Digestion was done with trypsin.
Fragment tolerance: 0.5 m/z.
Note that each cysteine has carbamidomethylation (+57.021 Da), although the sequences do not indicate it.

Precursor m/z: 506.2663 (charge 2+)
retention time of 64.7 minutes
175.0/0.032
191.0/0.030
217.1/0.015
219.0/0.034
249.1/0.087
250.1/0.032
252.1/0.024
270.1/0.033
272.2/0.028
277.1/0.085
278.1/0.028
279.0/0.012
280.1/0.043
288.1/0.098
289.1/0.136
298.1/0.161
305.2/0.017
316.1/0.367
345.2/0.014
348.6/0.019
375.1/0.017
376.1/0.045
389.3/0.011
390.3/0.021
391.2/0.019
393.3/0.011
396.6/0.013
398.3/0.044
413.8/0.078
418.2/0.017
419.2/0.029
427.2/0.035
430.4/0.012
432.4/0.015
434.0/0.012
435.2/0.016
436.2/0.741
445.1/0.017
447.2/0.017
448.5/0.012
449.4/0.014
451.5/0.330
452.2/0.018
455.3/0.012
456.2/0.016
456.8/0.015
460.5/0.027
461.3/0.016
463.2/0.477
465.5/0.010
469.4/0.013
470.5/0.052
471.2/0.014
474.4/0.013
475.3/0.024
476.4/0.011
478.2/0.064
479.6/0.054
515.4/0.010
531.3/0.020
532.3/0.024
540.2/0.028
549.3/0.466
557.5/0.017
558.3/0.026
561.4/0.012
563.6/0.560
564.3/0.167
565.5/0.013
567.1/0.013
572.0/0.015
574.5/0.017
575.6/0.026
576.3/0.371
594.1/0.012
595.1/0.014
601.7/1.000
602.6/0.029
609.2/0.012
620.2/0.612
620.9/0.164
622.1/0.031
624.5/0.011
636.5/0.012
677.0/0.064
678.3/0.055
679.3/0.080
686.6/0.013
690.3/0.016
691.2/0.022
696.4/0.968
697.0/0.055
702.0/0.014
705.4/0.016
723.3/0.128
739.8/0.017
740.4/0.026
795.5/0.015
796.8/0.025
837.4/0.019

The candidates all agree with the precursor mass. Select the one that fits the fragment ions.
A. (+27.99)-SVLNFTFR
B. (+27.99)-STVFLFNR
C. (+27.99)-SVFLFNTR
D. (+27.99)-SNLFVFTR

Answer: B
The matched b and y ions number 4 for A, 15 for B, 6 for C and 3 for D.

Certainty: 0.85
Fragment assignments: y1 = 175.0, y2 = 289.1, y3 = 436.2, y4 = 549.3, y5 = 696.4, y6++ = 398.3, b3 = 316.1, b4 = 463.2, b5 = 576.3, b6 = 723.3, y2-NH3 = 272.2, y3-NH3 = 419.2, y4-H2O = 531.3, y4-NH3 = 532.3, y5-NH3 = 679.3, b3-H2O = 298.1, b5-H2O = 558.3, a3 = 288.1